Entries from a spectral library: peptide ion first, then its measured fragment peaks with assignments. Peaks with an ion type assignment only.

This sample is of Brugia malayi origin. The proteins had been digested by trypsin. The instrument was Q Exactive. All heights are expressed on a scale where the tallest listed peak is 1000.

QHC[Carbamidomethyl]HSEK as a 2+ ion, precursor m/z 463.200
- 101.071   82 a1
- 102.055   63 imm E
- 110.072   453 imm H
- 129.102   469 y1-H2O
- 130.087   282 y1-NH3
- 147.113   325 y1
- 225.098   52 internal HS
- 248.114   182 b2-H2O
- 249.098   294 b2-NH3
- 258.145   142 y2-H2O
- 266.125   57 b2
- 270.102   61 internal HC[Carbamidomethyl]-CO
- 273.105   31 b4-H2O 2+
- 276.155   85 y2
- 298.097   231 internal HC[Carbamidomethyl]
- 316.621   42 b5-H2O 2+
- 363.188   151 y3
- 385.129   33 internal C[Carbamidomethyl]HS
- 399.172   108 y6 2+
- 408.145   88 b3-H2O
- 409.129   125 b3-NH3
- 454.196   886 p-H2O 2+
- 454.689   1000 p-NH3 2+
- 500.245   82 y4
- 514.171   31 internal C[Carbamidomethyl]HSE
- 545.204   31 b4-H2O
- 546.189   44 b4-NH3
- 633.218   76 b5-NH3
- 660.277   178 y5
- 761.277   52 b6-H2O
- 762.260   52 b6-NH3
ID confidence: 99%

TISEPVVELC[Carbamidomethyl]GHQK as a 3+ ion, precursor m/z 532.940
- 101.071   128 imm Q
- 102.055   58 imm E
- 110.071   175 imm H
- 129.102   73 y1-H2O
- 130.086   30 y1-NH3
- 133.043   30 imm C(cam)
- 147.112   48 y1
- 167.092   43 internal GH-CO
- 173.128   16 internal IS-CO
- 183.112   17 internal IS-H2O
- 187.143   1000 a2
- 189.086   92 internal SE-CO
- 195.087   52 internal GH
- 197.128   173 b2-H2O
- 201.123   25 internal IS
- 215.138   136 b2
- 217.081   71 internal SE
- 229.118   36 internal VE
- 257.160   30 y2-H2O
- 258.144   39 y2-NH3
- 266.124   36 internal HQ
- 275.170   34 y2
- 296.195   47 internal PVV
- 302.170   16 b3
- 314.134   42 internal SEP
- 355.117   31 internal C[Carbamidomethyl]GH
- 412.229   38 y3
- 413.202   29 b4-H2O
- 425.238   33 internal EPVV
- 469.251   49 y4
- 575.288   17 y10-NH3 2+
- 583.801   302 y10 2+
- 629.280   98 y5
- 639.314   22 y11-H2O 2+
- 691.837   238 y12 2+
- 742.364   74 y6
- 853.390   20 y7-H2O
- 871.405   113 y7
- 970.473   135 y8
- 1069.534   22 y9
- 1166.596   57 y10
ID confidence: 99%

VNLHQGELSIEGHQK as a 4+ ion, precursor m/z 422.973
- 102.055   133 imm E
- 110.071   1000 imm H
- 129.102   194 y1-H2O
- 130.086   79 y1-NH3
- 147.112   57 y1
- 167.092   70 internal GH-CO
- 173.128   178 internal LS-CO
- 183.112   38 internal LS-H2O
- 195.087   125 internal GH
- 197.091   35 b2-NH3
- 201.122   34 internal LS
- 214.118   35 b2
- 251.149   77 internal LH
- 257.160   64 y2-H2O
- 258.144   134 y2-NH3
- 266.124   136 internal HQ
- 275.170   62 y2
- 290.644   32 y5-H2O 2+
- 306.119   85 internal EGH-H2O
- 323.146   57 internal HQG
- 324.129   99 internal EGH
- 356.191   48 y6 2+
- 365.192   77 internal NLH
- 399.708   31 y7 2+
- 412.228   54 y3
- 452.187   69 internal HQGE
- 469.250   108 y4
- 493.251   40 internal NLHQ
- 580.282   56 y5-H2O
- 598.291   179 y5
- 711.374   75 y6
- 798.406   72 y7
ID confidence: 99%

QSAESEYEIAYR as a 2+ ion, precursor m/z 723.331
- 101.071   167 a1
- 102.055   382 imm E
- 112.087   51 imm R-NH3
- 131.081   48 internal SA-CO
- 136.075   539 imm Y
- 158.091   100 y1-NH3
- 159.076   64 internal SA
- 173.091   68 internal AE-CO
- 175.118   375 y1
- 188.102   137 a2
- 189.086   72 internal ES-CO
- 198.086   286 b2-H2O
- 199.070   236 b2-NH3
- 201.086   250 internal AE
- 207.112   100 internal AY-CO
- 216.097   186 b2
- 217.081   187 internal ES
- 235.106   48 internal AY
- 265.116   113 internal EY-CO
- 269.123   118 b3-H2O
- 270.107   157 b3-NH3
- 287.133   89 b3
- 288.117   65 internal SAE
- 293.111   227 internal EY
- 321.154   147 y2-NH3
- 328.112   51 internal ESE-H2O
- 338.180   166 y2
- 346.122   41 internal ESE
- 380.143   76 internal SEY
- 392.190   56 y3-NH3
- 398.164   91 b4-H2O
- 399.148   146 b4-NH3
- 409.217   307 y3
- 416.175   52 b4
- 486.179   56 b5-NH3
- 509.185   68 internal ESEY
- 522.300   285 y4
- 614.240   53 b6-H2O
- 651.342   253 y5
- 714.321   1000 p-H2O 2+
- 814.404   407 y6
- 906.342   59 b8-H2O
- 943.447   216 y7
- 1030.477   539 y8
- 1141.504   54 y9-H2O
- 1159.520   203 y9
- 1230.556   318 y10
- 1317.589   106 y11
ID confidence: 99%

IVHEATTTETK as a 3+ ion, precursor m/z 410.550
- 102.055   237 imm E
- 110.071   811 imm H
- 116.071   225 y2-NH3 2+
- 129.102   1000 y1-H2O
- 130.086   489 y1-NH3
- 147.113   544 y1
- 185.165   223 a2
- 230.149   100 y2-H2O
- 240.133   119 b4 2+
- 248.160   418 y2
- 294.148   109 y8 3+
- 350.219   121 b3
- 366.176   106 internal VHE
- 372.855   667 y10 3+
- 404.546   145 p-H2O 3+
- 478.250   357 y4
- 509.244   144 y9 2+
- 550.271   175 y10-NH3 2+
- 558.779   587 y10 2+
- 579.296   209 y5
ID confidence: 99%

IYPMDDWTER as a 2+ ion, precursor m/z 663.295
- 102.055   59 imm E
- 104.053   66 imm M
- 112.087   60 imm R-NH3
- 136.076   914 imm Y
- 158.092   82 y1-NH3
- 159.091   145 imm W
- 175.119   331 y1
- 201.105   258 internal PM-CO
- 203.102   51 internal TE-CO
- 213.087   31 internal TE-H2O
- 229.100   103 internal PM
- 231.097   40 internal TE
- 249.159   487 a2
- 277.154   188 b2
- 304.161   30 y2
- 344.127   61 internal PMD
- 362.101   52 internal MDD
- 388.181   35 y3-NH3
- 405.208   43 y3
- 459.153   90 internal PMDD
- 525.221   1000 y8 2+
- 574.261   27 y4-NH3
- 591.288   272 y4
- 606.752   92 y9 2+
- 706.315   166 y5
- 821.340   268 y6
- 952.380   225 y7
- 1049.435   633 y8
ID confidence: 99%